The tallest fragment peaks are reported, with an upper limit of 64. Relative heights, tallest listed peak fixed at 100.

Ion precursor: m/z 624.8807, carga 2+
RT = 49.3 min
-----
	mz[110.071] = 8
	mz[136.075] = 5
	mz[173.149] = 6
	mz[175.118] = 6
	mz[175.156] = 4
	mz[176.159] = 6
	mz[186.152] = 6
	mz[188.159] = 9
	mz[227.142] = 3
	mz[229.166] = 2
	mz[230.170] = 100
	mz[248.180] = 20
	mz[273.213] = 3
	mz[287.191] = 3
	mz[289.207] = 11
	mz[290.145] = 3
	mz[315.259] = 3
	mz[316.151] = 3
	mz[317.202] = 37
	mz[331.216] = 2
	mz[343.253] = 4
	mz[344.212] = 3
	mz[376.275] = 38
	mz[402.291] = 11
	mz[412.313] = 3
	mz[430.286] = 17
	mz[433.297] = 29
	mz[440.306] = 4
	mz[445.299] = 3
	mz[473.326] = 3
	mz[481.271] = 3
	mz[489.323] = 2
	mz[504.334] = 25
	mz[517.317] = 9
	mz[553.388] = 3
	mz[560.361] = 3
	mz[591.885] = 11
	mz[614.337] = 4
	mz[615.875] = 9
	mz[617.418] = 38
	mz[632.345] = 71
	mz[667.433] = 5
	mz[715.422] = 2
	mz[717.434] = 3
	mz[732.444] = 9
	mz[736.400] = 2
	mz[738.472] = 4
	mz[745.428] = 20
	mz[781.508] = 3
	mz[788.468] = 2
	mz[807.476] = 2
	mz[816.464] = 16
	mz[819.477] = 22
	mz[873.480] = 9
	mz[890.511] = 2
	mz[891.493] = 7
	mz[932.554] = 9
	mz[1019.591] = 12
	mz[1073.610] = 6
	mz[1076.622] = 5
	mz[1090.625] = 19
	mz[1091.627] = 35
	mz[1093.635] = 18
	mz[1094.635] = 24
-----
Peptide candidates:
1) (tmt)-SISDLAGK(tmt) (confidence 99%)
Formula: C49[13C]8H99N11[15N]2O17
Calculated monoisotopic mass: 1247.7491 Da
Error: -1.8 ppm
Intensity explained: 65%
Bond coverage: 7 of 7
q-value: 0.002
Cleavage: one end was not made by the enzyme
Interpreted peaks: cleaved tag = 230.170; a1 = 289.207; internal ISD = 316.151; b1 = 317.202; y1 = 376.275; a2 = 402.291; b2 = 430.286; y2 = 433.297; a3 = 489.323; y3 = 504.334; b3 = 517.317; b4-H2O = 614.337; precursor-H2O^2+ = 615.875; y4 = 617.418; b4 = 632.345; y5-NH3 = 715.422; a5 = 717.434; y5 = 732.444; b5 = 745.428; a6 = 788.468; b6 = 816.464; y6 = 819.477; b7 = 873.480; y7 = 932.554

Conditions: The study's record names Homo sapiens and Mus musculus. Recorded for this sample: method: TMT isobaric labelling, high pH reversed-phase fractionation, nanoLC-MS/MS DDA; fraction: fraction 3. Digest: trypsin. Precursor fragmentation: HCD.